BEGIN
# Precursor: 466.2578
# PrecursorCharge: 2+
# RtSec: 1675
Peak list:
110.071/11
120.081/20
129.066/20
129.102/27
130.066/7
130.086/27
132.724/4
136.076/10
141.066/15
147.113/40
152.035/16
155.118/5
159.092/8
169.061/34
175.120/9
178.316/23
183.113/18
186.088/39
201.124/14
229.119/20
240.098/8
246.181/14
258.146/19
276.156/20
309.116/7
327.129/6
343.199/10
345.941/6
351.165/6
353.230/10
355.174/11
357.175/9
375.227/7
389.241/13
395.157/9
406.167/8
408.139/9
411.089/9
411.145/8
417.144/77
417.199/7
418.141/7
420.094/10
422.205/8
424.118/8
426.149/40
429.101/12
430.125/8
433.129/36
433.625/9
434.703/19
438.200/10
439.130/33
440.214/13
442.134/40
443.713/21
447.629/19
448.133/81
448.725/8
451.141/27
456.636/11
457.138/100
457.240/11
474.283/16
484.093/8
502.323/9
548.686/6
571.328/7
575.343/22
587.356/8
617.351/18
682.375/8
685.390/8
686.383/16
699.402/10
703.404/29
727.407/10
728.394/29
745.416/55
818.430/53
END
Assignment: LDQTVEVK
Match confidence: firm, 99%
Close rivals: none in contention
PTMs: none
Molecular formula: C40H70N10O15
Bonds covered: 7 of 7
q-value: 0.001
Observed mass: 930.501 Da
Order not shown by the fragments: none
What each peak is: 129.102 y1-H2O, 130.086 y1-NH3, 147.113 y1, 201.124 a2, 229.119 b2, 246.181 y2, 343.199 y6-H2O++, 357.175 b3, 375.227 y3, 440.214 b4-H2O, 474.283 y4, 575.343 y5, 685.390 y6-H2O, 686.383 y6-NH3, 703.404 y6, 818.430 y7

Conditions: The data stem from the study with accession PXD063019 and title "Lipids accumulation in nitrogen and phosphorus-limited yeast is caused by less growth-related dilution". Organisms in this study: Yarrowia lipolytica and Rhodotorula toruloides. Experimental condition: strain: IFO0880; material: cells; method: label-free data-dependent acquisition, Orbitrap Fusion Lumos. For digestion, trypsin was used. These are HCD spectra.